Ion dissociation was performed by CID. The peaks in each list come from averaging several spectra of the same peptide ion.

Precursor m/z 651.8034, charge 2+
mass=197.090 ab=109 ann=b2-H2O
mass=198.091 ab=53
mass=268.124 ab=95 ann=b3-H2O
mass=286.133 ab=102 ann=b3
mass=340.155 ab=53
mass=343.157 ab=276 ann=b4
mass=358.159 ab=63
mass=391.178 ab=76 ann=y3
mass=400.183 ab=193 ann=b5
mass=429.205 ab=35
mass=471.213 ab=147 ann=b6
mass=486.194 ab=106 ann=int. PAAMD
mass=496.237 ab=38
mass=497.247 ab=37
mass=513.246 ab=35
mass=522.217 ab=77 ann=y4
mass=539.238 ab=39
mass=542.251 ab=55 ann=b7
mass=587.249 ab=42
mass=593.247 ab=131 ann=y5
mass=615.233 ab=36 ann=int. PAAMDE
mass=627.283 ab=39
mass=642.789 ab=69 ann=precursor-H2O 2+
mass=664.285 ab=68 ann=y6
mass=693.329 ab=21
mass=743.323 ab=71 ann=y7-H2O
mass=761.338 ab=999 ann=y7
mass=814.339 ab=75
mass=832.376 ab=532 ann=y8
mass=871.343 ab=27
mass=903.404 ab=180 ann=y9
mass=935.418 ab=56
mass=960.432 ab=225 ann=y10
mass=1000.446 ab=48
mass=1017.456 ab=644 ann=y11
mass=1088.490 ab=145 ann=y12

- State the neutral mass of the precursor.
  Mass (neutral) 1301.592 Da, computed as (m/z − 1.00728) × 2.

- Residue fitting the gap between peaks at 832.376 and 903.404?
  Measured gap 71.028 versus residue mass 71.037: a match to alanine (A).

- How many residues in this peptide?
  Residue count: 14.

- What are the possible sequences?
  [+42.0106]-ATAGGAAPAAMDEK (confidence 99%)

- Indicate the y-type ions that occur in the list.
  y3, y4, y5, y6, y7, y8, y9, y10, y11 and y12.

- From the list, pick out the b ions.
  b3, b4, b5, b6 and b7.